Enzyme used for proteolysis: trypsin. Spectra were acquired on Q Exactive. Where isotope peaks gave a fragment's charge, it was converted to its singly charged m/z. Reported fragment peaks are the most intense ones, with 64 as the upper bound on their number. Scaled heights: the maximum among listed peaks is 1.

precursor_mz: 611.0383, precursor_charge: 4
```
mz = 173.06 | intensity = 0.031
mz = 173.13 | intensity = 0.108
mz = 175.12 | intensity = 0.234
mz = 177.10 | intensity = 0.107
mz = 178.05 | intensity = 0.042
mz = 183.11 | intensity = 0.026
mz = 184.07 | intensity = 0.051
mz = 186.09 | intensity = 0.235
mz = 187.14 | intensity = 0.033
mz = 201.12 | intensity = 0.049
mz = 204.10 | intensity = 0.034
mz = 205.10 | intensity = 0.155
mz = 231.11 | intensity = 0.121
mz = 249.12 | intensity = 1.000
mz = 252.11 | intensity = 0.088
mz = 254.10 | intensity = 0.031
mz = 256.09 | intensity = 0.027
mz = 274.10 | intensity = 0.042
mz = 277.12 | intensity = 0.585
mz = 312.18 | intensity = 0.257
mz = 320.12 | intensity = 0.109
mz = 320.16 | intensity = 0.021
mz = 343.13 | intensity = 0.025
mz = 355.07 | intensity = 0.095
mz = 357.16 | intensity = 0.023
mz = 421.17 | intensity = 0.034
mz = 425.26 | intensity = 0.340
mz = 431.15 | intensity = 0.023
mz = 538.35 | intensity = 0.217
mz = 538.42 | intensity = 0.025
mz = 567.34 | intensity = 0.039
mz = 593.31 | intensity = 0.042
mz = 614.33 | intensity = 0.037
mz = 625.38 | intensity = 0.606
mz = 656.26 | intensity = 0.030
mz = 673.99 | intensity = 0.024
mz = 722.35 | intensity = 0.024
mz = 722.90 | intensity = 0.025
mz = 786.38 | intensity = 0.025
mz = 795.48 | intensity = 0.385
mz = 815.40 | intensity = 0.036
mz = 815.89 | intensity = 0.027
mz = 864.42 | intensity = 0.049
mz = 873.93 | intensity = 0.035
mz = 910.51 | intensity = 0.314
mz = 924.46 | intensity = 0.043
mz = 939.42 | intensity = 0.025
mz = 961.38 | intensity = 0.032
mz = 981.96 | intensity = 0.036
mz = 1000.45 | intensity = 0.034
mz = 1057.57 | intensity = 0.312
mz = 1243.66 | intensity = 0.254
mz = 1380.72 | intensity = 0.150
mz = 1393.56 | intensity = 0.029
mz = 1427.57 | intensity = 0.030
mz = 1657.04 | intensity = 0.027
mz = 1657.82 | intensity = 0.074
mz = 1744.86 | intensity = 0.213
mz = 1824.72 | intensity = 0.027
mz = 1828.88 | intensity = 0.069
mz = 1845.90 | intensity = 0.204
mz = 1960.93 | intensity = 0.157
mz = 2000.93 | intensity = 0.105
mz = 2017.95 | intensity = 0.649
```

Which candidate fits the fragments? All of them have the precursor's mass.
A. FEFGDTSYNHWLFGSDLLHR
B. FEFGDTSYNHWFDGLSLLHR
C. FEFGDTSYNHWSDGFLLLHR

FEFGDTSYNHWFDGLSLLHR, labeled B. The b and y ion matches total 14 for A, 17 for B and 14 for C.

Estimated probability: 0.99
Assignments: 173.06 [int(GD)]; 173.13 [int(LS-CO)]; 175.12 [y1]; 177.10 [int(FG-CO)]; 183.11 [int(LS-H2O)]; 201.12 [int(LS)]; 205.10 [int(FG)]; 249.12 [a2]; 252.11 [int(NH)]; 256.09 [int(GDT-H2O)]; 274.10 [int(GDT)]; 277.12 [b2]; 312.18 [y2]; 320.12 [int(FGD)]; 421.17 [int(FGDT)]; 425.26 [y3]; 538.35 [y4]; 625.38 [y5]; 722.35 [y18 3+]; 795.48 [y7]; 864.42 [y14-NH3 2+]; 910.51 [y8]; 1057.57 [y9]; 1243.66 [y10]; 1380.72 [y11]; 1657.82 [y13]; 1744.86 [y14]; 1828.88 [y15-NH3]; 1845.90 [y15]; 1960.93 [y16]; 2000.93 [y17-NH3]; 2017.95 [y17]